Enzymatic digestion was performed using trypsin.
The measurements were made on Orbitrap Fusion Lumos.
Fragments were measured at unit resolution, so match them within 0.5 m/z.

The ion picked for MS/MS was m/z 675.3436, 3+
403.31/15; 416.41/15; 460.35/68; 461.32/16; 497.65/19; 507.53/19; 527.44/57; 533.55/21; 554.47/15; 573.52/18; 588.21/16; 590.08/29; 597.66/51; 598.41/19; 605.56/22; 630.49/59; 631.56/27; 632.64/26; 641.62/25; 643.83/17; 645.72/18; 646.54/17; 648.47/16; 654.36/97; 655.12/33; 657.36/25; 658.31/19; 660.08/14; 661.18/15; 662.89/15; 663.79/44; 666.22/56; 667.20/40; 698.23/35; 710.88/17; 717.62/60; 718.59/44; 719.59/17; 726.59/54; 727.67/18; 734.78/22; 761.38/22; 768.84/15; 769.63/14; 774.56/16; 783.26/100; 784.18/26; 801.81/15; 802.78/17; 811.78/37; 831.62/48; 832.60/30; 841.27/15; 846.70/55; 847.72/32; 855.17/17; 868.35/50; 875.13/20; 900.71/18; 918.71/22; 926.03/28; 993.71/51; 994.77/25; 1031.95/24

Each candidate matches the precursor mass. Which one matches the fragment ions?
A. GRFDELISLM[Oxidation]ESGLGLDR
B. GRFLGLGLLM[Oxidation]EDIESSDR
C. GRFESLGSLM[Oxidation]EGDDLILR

A, that is, GRFDELISLM[Oxidation]ESGLGLDR. Counting the matched b and y ions gives 23 for A, 4 for B and 3 for C.

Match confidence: near certain
Fragment matches: 403.31: y3 | 416.41: b7^2+ | 460.35: y4 | 461.32: y4 isotope | 497.65: y9^2+ | 573.52: y5 | 590.08: b10^2+ | 597.66: y11^2+ | 605.56: b5 | 630.49: y6 | 631.56: y6 isotope | 698.23: b12^2+ | 717.62: y7 | 726.59: b13^2+ | 783.26: b14^2+ | 802.78: b15-H2O^2+ | 811.78: b15^2+ | 831.62: b7 | 846.70: y8 | 847.72: y8 isotope | 868.35: b16^2+ | 918.71: b8 | 993.71: y9 | 994.77: y9 isotope